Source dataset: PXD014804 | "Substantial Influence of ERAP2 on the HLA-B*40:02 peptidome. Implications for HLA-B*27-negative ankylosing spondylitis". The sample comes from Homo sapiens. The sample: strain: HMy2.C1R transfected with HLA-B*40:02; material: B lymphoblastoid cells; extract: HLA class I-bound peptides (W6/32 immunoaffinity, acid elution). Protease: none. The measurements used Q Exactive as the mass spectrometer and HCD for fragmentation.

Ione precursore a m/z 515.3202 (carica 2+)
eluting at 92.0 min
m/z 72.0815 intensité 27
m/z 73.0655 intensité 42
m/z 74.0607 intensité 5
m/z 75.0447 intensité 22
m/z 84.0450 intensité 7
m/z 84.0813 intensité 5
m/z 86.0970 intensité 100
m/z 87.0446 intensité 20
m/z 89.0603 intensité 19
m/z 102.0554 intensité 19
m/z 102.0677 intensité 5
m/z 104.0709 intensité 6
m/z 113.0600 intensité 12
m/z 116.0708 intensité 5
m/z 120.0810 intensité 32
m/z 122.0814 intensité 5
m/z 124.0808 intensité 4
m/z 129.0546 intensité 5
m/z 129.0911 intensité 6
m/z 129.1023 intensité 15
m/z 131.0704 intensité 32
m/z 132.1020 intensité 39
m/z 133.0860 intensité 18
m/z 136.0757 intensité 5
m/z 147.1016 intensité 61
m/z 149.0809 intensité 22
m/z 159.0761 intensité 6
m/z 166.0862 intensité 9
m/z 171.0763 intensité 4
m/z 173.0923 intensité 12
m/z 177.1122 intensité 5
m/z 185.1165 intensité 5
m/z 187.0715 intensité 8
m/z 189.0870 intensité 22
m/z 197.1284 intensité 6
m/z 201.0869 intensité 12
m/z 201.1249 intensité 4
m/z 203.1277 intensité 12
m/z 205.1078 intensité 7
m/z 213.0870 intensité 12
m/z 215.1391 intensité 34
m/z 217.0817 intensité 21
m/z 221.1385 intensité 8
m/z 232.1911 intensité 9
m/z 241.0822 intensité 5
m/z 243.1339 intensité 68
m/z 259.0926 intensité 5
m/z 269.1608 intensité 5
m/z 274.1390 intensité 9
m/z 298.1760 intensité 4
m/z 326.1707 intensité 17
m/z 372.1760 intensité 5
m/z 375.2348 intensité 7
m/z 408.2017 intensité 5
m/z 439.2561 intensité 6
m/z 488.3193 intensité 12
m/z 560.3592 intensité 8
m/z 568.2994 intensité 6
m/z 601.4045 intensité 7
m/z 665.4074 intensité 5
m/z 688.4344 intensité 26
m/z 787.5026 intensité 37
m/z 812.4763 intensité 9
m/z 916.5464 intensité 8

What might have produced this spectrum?
IEVSILSRL
Estimated confidence: 99%
Other candidates: nothing close

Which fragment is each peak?
72.0815 [immonium V], 84.0450 [immonium E-H2O], 86.0970 [immonium L/I], 102.0554 [immonium E], 132.1020 [y1], 215.1391 [a2], 243.1339 [b2], 375.2348 [y3], 488.3193 [y4], 601.4045 [y5], 688.4344 [y6], 787.5026 [y7], 916.5464 [y8]

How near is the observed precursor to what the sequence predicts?
The mass error is +2.8 ppm, as the calculated m/z is 515.3188.